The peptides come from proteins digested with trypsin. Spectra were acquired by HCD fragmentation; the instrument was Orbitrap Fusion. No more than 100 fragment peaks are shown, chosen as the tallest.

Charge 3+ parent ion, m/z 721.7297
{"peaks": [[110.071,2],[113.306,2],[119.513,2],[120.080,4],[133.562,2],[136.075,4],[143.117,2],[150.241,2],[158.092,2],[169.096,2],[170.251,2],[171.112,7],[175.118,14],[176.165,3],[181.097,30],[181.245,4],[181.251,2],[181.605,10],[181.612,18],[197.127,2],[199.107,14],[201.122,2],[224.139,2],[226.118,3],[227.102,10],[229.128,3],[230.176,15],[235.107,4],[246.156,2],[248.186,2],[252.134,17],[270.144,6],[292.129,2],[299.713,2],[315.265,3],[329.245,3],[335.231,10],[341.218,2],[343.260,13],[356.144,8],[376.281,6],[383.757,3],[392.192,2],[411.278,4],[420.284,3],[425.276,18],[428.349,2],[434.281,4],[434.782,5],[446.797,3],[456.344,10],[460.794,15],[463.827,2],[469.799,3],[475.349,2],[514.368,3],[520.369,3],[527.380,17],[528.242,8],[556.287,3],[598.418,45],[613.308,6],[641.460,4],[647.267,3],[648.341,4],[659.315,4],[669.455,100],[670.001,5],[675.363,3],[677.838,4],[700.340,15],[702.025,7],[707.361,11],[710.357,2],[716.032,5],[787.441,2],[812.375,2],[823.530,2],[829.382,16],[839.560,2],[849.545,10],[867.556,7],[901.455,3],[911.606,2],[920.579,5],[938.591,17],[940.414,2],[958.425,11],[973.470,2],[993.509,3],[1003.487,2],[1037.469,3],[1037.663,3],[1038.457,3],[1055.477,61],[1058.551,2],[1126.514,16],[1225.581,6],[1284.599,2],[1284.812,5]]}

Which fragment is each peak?
175.118 -> y1+ +R, 246.156 -> y2+ +A, 556.287 -> y4+ +FY, 613.308 -> y5+ +G, 700.340 -> y6+ +S, 829.382 -> y7+ +E, 958.425 -> y8+ +E, 1055.477 -> y9+ +P, 528.242 -> y9++, 1126.514 -> y10+ +A, 1225.581 -> y11+ +V, 343.260 -> b1+ +[TMT6plex]-L, 456.344 -> b2+ +I, 527.380 -> b3+ +A, 598.418 -> b4+ +A, 669.455 -> b5+ +A, 867.556 -> b7+ +PT, 938.591 -> b8+ +A, 1037.663 -> b9+ +V, 158.092 -> y1-NH3+, 229.128 -> y2-NH3+, 392.192 -> y3-NH3+, 940.414 -> y8-H2O+, 1037.469 -> y9-H2O+, 1038.457 -> y9-NH3+, 849.545 -> b7-H2O+, 920.579 -> b8-H2O+, 315.265 -> a1+, 428.349 -> a2+, 839.560 -> a7+, 143.117 -> int. AV-CO, 169.096 -> int. AP, 171.112 -> int. AV, 181.097 -> int. PT-H2O, 199.107 -> int. PT, 227.102 -> int. PE, 235.107 -> int. YA, 252.134 -> int. APT-H2O, 270.144 -> int. APT, 292.129 -> int. SGF, 356.144 -> int. PEE, 647.267 -> int. PEESGF, 120.080 -> immonium F, 136.075 -> immonium Y

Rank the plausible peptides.
[TMT6plex]-LIAAAPTAVAPEESGFYAR (near certain, 99%)